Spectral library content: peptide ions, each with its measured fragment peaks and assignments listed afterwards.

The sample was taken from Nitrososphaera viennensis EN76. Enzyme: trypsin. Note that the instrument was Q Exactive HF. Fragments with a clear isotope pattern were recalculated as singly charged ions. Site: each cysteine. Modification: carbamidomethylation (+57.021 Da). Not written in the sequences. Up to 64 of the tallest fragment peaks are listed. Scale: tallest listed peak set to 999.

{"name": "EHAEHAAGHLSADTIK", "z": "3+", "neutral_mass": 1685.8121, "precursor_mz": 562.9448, "peaks": [
  {"x": 129.102, "height": 608, "ion": "y1-H2O"},
  {"x": 130.086, "height": 385, "ion": "y1-NH3"},
  {"x": 136.076, "height": 81},
  {"x": 147.113, "height": 603, "ion": "y1"},
  {"x": 149.044, "height": 156},
  {"x": 158.964, "height": 476},
  {"x": 161.018, "height": 99},
  {"x": 166.061, "height": 85},
  {"x": 167.055, "height": 241},
  {"x": 167.093, "height": 118, "ion": "int(GH-CO)"},
  {"x": 195.088, "height": 98, "ion": "int(GH)"},
  {"x": 209.103, "height": 115, "ion": "int(HA)"},
  {"x": 210.364, "height": 139},
  {"x": 221.103, "height": 279},
  {"x": 239.114, "height": 73, "ion": "a2"},
  {"x": 249.098, "height": 614, "ion": "b2-H2O"},
  {"x": 250.082, "height": 97},
  {"x": 260.196, "height": 101, "ion": "y2"},
  {"x": 267.109, "height": 711, "ion": "b2"},
  {"x": 308.987, "height": 78},
  {"x": 320.135, "height": 188, "ion": "b3-H2O"},
  {"x": 338.145, "height": 478, "ion": "b3"},
  {"x": 359.027, "height": 132},
  {"x": 361.245, "height": 197, "ion": "y3"},
  {"x": 375.151, "height": 82, "ion": "int(SADT)"},
  {"x": 409.183, "height": 159, "ion": "int(AEHA)"},
  {"x": 418.996, "height": 127},
  {"x": 426.949, "height": 156},
  {"x": 436.861, "height": 101},
  {"x": 449.176, "height": 133, "ion": "b4-H2O"},
  {"x": 475.002, "height": 401},
  {"x": 493.013, "height": 96},
  {"x": 550.940, "height": 71},
  {"x": 586.235, "height": 151, "ion": "b5-H2O"},
  {"x": 604.246, "height": 72, "ion": "b5"},
  {"x": 634.340, "height": 640, "ion": "y6"},
  {"x": 657.271, "height": 105, "ion": "b6-H2O"},
  {"x": 666.336, "height": 77, "ion": "y13-H2O++"},
  {"x": 675.343, "height": 98, "ion": "y13++"},
  {"x": 728.307, "height": 75, "ion": "b7-H2O"},
  {"x": 747.423, "height": 585, "ion": "y7"},
  {"x": 785.330, "height": 245, "ion": "b8-H2O"},
  {"x": 803.341, "height": 96, "ion": "b8"},
  {"x": 811.357, "height": 119},
  {"x": 894.395, "height": 405},
  {"x": 899.508, "height": 568},
  {"x": 912.406, "height": 285, "ion": "a9"},
  {"x": 922.391, "height": 410, "ion": "b9-H2O"},
  {"x": 940.398, "height": 308, "ion": "b9"},
  {"x": 941.500, "height": 205, "ion": "y9"},
  {"x": 1010.416, "height": 113},
  {"x": 1012.537, "height": 228, "ion": "y10"},
  {"x": 1018.400, "height": 103},
  {"x": 1083.574, "height": 125, "ion": "y11"},
  {"x": 1122.503, "height": 162, "ion": "b11-H2O"},
  {"x": 1125.498, "height": 172},
  {"x": 1220.635, "height": 329, "ion": "y12"},
  {"x": 1308.572, "height": 498, "ion": "b13-H2O"},
  {"x": 1326.585, "height": 278, "ion": "b13"},
  {"x": 1391.607, "height": 418},
  {"x": 1409.616, "height": 380, "ion": "b14-H2O"},
  {"x": 1420.716, "height": 656, "ion": "y14"},
  {"x": 1557.780, "height": 386, "ion": "y15"},
  {"x": 1668.808, "height": 999}
]}
P(correct): 0.99

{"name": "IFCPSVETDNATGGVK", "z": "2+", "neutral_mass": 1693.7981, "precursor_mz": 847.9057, "peaks": [
  {"x": 120.081, "height": 45, "ion": "imm. F"},
  {"x": 129.102, "height": 46, "ion": "y1-H2O"},
  {"x": 133.043, "height": 225, "ion": "imm. C(cam)"},
  {"x": 147.113, "height": 21, "ion": "y1"},
  {"x": 158.964, "height": 65},
  {"x": 165.102, "height": 23},
  {"x": 175.035, "height": 12},
  {"x": 185.092, "height": 22, "ion": "int(PS)"},
  {"x": 216.134, "height": 17},
  {"x": 233.165, "height": 149, "ion": "a2"},
  {"x": 246.157, "height": 16},
  {"x": 258.090, "height": 26, "ion": "int(CP)"},
  {"x": 261.159, "height": 125, "ion": "b2"},
  {"x": 266.150, "height": 13},
  {"x": 278.187, "height": 22},
  {"x": 308.107, "height": 27, "ion": "int(FC)"},
  {"x": 327.113, "height": 29, "ion": "int(CPS-H2O)"},
  {"x": 345.123, "height": 25, "ion": "int(CPS)"},
  {"x": 360.224, "height": 24, "ion": "y4"},
  {"x": 365.179, "height": 75},
  {"x": 382.207, "height": 12},
  {"x": 389.149, "height": 19},
  {"x": 393.195, "height": 12, "ion": "a3"},
  {"x": 413.204, "height": 19, "ion": "int(PSVE)"},
  {"x": 421.190, "height": 114, "ion": "b3"},
  {"x": 426.182, "height": 29},
  {"x": 440.968, "height": 15},
  {"x": 442.267, "height": 20},
  {"x": 461.274, "height": 20, "ion": "y5"},
  {"x": 462.194, "height": 25},
  {"x": 532.309, "height": 19, "ion": "y6"},
  {"x": 559.208, "height": 38},
  {"x": 576.271, "height": 26},
  {"x": 612.266, "height": 11},
  {"x": 628.812, "height": 14, "ion": "y13-H2O++"},
  {"x": 633.266, "height": 12},
  {"x": 646.352, "height": 72, "ion": "y7"},
  {"x": 693.287, "height": 12},
  {"x": 719.339, "height": 26},
  {"x": 733.410, "height": 13},
  {"x": 761.378, "height": 39, "ion": "y8"},
  {"x": 766.395, "height": 22},
  {"x": 786.372, "height": 86},
  {"x": 787.358, "height": 60},
  {"x": 794.391, "height": 42},
  {"x": 803.403, "height": 32},
  {"x": 804.382, "height": 999},
  {"x": 818.367, "height": 51},
  {"x": 824.451, "height": 56},
  {"x": 830.421, "height": 25},
  {"x": 831.413, "height": 35},
  {"x": 862.427, "height": 100, "ion": "y9"},
  {"x": 973.457, "height": 19, "ion": "y10-H2O"},
  {"x": 991.468, "height": 246, "ion": "y10"},
  {"x": 1090.536, "height": 59, "ion": "y11"},
  {"x": 1129.521, "height": 14},
  {"x": 1160.555, "height": 11},
  {"x": 1177.571, "height": 101, "ion": "y12"},
  {"x": 1256.616, "height": 33, "ion": "y13-H2O"},
  {"x": 1274.621, "height": 671, "ion": "y13"},
  {"x": 1416.645, "height": 67, "ion": "y14-H2O"},
  {"x": 1434.652, "height": 186, "ion": "y14"},
  {"x": 1625.225, "height": 11},
  {"x": 2141.998, "height": 73}
]}
P(correct): 0.99